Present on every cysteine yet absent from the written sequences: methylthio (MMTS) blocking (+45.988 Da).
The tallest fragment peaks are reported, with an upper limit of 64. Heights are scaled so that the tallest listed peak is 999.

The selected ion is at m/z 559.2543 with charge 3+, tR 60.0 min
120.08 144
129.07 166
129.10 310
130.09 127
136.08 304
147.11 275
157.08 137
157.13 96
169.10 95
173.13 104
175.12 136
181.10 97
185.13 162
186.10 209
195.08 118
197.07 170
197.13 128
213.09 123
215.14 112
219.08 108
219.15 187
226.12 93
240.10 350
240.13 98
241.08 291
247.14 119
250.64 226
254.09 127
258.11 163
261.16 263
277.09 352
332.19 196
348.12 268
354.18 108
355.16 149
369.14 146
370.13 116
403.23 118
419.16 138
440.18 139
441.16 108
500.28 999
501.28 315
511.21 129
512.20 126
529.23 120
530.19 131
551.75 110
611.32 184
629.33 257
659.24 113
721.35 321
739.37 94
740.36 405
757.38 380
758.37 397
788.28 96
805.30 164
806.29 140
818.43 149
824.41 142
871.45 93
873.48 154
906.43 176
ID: EQEAAM(+15.99)EIQ(+0.98)EPAANK (0.70); else anything else (0.30)
Precursor neutral mass: 1674.741 Da
Fragment assignments: 129.10 -> y1-H2O, 130.09 -> y1-NH3, 147.11 -> y1, 169.10 -> internal-PA, 219.08 -> internal-AM(+15.99), 240.10 -> b2-H2O, 240.13 -> internal-PAA, 241.08 -> b2-NH3, 250.64 -> y5²⁺, 258.11 -> b2, 261.16 -> y2, 277.09 -> internal-M(+15.99)E, 332.19 -> y3, 348.12 -> internal-AM(+15.99)E, 369.14 -> b3-H2O, 370.13 -> b3-NH3, 403.23 -> y4, 419.16 -> internal-EAAM(+15.99), 440.18 -> b4-H2O, 441.16 -> b4-NH3, 500.28 -> y5, 511.21 -> b5-H2O, 512.20 -> b5-NH3, 529.23 -> b5, 611.32 -> y6-H2O, 629.33 -> y6, 659.24 -> b6-NH3, 740.36 -> y7-H2O, 758.37 -> y7, 788.28 -> b7-NH3, 805.30 -> b7, 871.45 -> y8

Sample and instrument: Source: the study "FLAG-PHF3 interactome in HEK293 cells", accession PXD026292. This one is from Homo sapiens. Experimental condition: strain: HEK293T; material: cells (anti-FLAG immunoprecipitate); time: 48 h after transfection. Enzyme: trypsin. Recorded with HCD fragmentation (instrument: Q Exactive).